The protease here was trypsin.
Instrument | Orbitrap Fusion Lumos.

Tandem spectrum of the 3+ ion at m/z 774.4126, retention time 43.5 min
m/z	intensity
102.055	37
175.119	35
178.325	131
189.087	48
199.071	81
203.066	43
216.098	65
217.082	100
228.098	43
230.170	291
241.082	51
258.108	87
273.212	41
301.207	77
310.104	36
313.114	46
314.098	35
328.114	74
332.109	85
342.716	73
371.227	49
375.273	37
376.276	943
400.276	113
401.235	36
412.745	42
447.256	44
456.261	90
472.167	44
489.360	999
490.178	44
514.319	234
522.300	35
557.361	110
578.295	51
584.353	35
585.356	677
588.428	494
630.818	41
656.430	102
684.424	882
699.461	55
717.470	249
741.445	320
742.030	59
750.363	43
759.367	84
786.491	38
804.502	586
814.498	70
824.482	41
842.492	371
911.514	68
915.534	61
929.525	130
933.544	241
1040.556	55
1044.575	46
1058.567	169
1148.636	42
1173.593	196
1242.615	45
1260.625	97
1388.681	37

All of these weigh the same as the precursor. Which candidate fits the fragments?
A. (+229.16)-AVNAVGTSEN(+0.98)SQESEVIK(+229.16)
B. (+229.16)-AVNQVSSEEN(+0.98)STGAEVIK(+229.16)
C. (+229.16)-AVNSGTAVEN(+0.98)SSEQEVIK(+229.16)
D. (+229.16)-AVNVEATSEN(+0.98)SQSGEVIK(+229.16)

Chosen: A ((+229.16)-AVNAVGTSEN(+0.98)SQESEVIK(+229.16)). The b and y ions that match come to 19 for A, 10 for B, 12 for C and 7 for D.

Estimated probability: 0.99
Identified fragments:
ion	m/z
y2	489.360
y1	376.276
b5	684.424
b4	585.356
y5	804.502
y3	588.428
b7	842.492
b6	741.445
intact tag	230.170
y4	717.470
y6	933.544
b3	514.319
b10	1173.593
b9	1058.567
b8	929.525
b2	400.276
a4	557.361
a5	656.430
SE internal	217.082
b11	1260.625
QE internal	258.108
SEN(+0.98) internal	332.109
SE-H2O internal	199.071
b1	301.207
a7	814.498
b8-H2O	911.514
SQ internal	216.098
y6-H2O	915.534
b9-H2O	1040.556
y4-H2O	699.461
TS internal	189.087
y7-NH3	1044.575
b11-H2O	1242.615
N(+0.98)S internal	203.066
y8	1148.636
b7-H2O	824.482
a1	273.212
y5-H2O	786.491
b12	1388.681
Imm-E	102.055
y7-H2O(2+)	522.300
SEN(+0.98)-H2O internal	314.098